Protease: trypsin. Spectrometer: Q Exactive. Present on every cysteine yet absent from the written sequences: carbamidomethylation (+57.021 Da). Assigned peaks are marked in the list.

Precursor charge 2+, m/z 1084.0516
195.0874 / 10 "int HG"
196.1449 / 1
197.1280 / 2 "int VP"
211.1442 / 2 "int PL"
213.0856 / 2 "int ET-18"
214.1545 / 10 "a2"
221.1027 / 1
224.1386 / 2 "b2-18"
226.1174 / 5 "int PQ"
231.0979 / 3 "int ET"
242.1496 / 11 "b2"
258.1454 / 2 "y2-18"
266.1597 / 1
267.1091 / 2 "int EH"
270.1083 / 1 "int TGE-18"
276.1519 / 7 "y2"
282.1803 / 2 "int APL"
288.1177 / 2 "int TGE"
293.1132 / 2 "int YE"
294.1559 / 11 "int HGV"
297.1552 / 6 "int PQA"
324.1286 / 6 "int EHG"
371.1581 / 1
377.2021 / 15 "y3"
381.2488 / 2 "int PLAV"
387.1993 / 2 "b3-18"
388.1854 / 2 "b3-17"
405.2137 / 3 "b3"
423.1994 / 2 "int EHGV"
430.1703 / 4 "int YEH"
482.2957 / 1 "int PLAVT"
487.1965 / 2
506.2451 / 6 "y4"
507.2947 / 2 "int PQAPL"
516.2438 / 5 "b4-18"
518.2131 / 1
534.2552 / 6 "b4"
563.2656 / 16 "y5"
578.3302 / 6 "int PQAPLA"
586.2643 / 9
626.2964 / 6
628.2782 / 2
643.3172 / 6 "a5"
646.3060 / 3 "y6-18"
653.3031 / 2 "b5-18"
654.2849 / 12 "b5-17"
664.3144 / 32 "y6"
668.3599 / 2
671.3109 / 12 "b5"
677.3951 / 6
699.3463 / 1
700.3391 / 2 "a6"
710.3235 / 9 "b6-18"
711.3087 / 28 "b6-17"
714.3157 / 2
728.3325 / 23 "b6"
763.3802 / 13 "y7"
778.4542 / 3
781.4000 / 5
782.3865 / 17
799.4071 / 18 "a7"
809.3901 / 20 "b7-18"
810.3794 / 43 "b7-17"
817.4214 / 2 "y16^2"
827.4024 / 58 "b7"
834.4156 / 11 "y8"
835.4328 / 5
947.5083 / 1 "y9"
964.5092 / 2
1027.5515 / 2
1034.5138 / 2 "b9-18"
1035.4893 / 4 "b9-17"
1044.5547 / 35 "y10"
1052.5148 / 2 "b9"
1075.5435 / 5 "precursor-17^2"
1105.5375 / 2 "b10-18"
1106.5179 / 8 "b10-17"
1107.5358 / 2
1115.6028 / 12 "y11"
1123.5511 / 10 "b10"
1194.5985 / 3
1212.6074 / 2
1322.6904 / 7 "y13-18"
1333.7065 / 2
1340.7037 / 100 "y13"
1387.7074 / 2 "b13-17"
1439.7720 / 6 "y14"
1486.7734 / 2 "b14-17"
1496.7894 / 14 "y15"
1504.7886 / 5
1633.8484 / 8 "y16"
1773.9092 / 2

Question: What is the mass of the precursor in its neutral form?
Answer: Using (m/z − 1.00728) × 2, the mass is 2166.089 Da.

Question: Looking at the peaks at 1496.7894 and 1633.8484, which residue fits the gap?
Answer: Gap of 137.0590 observed, consistent with residue mass 137.0589 for histidine (H).

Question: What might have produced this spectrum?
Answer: QIYEHGVPQAPLAVTGETEK
P(correct): 0.99
Also possible: none

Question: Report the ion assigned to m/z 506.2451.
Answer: m/z 506.2451 corresponds to y4, i.e. the last 4 residues (ETEK), charge 1+.

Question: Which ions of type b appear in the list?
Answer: b2, b3, b4, b5, b6, b7, b9 and b10.

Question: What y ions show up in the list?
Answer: y2, y3, y4, y5, y6, y7, y8, y9, y10, y11, y13, y14, y15 and y16.